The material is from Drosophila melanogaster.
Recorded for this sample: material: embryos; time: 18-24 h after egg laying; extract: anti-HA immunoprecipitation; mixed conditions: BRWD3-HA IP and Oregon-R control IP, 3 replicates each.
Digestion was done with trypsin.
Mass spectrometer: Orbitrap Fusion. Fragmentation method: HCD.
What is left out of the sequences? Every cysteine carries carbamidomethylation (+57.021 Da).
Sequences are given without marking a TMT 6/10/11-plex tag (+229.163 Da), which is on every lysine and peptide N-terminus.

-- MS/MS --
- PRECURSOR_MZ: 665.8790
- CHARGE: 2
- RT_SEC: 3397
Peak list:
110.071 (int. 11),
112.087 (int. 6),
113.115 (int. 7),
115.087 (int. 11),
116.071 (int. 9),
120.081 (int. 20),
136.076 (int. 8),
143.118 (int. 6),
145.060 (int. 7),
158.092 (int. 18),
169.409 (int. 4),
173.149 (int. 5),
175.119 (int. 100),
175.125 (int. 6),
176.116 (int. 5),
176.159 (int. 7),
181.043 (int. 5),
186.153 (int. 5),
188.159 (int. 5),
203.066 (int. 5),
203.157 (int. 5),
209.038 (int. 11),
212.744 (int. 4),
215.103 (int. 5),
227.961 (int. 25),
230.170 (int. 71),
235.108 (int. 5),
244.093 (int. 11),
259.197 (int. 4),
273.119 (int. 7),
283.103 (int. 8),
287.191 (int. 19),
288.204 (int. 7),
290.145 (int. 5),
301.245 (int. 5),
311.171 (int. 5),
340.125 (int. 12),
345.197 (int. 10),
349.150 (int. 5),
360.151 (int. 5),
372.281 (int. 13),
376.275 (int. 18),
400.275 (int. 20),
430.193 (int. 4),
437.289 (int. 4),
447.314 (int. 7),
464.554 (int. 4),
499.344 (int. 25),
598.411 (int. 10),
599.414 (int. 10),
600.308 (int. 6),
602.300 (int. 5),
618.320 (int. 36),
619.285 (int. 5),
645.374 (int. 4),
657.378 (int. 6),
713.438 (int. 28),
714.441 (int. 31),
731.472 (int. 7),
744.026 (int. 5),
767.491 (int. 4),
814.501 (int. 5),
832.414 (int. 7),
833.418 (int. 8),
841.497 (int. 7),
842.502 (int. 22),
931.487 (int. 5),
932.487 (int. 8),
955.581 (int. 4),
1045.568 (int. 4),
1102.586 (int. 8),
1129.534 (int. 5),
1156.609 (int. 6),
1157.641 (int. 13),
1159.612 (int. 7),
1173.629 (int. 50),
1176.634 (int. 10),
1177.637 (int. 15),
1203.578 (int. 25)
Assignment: GIVVDQLSDR
Estimated confidence: very strong, 99%
Chemical formula: C54[13C]4H100N15[15N]O19
Precursor mass error: -1.6 ppm
Backbone bonds with an ion: 8 of 9
Protein: Protein cueball (cue, Q95RU0)
Location: 204-213
Neutral mass: 1329.743 Da
Assignments: 175.119 (y1), 230.170 (whole tag), 618.320 (y5), 713.438 (b5), 499.344 (b3), 400.275 (b2), 287.191 (b1), 158.092 (y1-NH3), 372.281 (a2), 598.411 (b4), 841.497 (b6), 273.119 (y2-NH3), 832.414 (y7), 112.087 (immonium R-NH3), 600.308 (y5-H2O), 931.487 (y8), 360.151 (y3-NH3), 290.145 (y2), 259.197 (a1)